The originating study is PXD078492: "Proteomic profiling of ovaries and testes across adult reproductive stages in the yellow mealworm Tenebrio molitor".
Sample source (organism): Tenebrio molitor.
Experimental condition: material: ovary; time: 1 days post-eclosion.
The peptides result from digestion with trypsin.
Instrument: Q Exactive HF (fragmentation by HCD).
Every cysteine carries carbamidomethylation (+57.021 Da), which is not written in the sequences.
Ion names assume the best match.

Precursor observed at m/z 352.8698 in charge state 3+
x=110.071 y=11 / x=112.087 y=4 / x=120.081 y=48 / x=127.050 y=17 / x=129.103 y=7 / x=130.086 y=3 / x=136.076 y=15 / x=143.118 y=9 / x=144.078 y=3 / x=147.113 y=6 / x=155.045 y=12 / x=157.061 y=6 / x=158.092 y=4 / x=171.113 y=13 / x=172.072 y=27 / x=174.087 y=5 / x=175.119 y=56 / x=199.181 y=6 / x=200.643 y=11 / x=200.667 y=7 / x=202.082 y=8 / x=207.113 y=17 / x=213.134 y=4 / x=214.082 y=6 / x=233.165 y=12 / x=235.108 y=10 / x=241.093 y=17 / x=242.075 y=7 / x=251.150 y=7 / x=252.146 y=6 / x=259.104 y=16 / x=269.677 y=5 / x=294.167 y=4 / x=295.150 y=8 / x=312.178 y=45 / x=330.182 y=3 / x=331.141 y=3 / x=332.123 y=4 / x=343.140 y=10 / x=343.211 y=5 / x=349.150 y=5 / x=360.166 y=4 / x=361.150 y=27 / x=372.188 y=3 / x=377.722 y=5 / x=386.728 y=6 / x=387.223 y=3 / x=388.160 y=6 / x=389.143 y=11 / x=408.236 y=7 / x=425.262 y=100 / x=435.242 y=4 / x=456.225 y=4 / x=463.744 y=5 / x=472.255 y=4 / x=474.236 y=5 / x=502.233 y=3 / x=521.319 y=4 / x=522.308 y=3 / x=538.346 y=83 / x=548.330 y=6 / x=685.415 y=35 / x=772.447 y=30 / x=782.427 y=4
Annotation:
* 175.119 = y1
* 312.178 = y2
* 425.262 = y3
* 213.134 = y3²⁺
* 538.346 = y4
* 269.677 = y4²⁺
* 685.415 = y5
* 343.211 = y5²⁺
* 772.447 = y6
* 386.728 = y6²⁺
* 472.255 = y8²⁺
* 171.113 = b2
* 372.188 = b4
* 158.092 = y1-NH3
* 294.167 = y2-H2O
* 295.150 = y2-NH3
* 408.236 = y3-NH3
* 521.319 = y4-NH3
* 377.722 = y6-H2O²⁺
* 463.744 = y8-NH3²⁺
* 502.233 = b5-NH3
* 143.118 = a2
* 144.078 = int. GN-CO
* 172.072 = int. GN
* 174.087 = int. NS-CO
* 202.082 = int. NS
* 207.113 = int. SF-CO
* 235.108 = int. SF
* 241.093 = int. GNS-H2O
* 251.150 = int. LH
* 259.104 = int. GNS
* 331.141 = int. NSF-H2O
* 349.150 = int. NSF
* 110.071 = imm H
* 112.087 = imm R-NH3
* 120.081 = imm F
Candidates: {"LGNSFILHR": "99%"}
PTMs: none; Calculated monoisotopic mass: 1055.5876 Da; Error: -0.0 ppm; Matched intensity: 74%; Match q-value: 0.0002; Observed mass: 1055.588 Da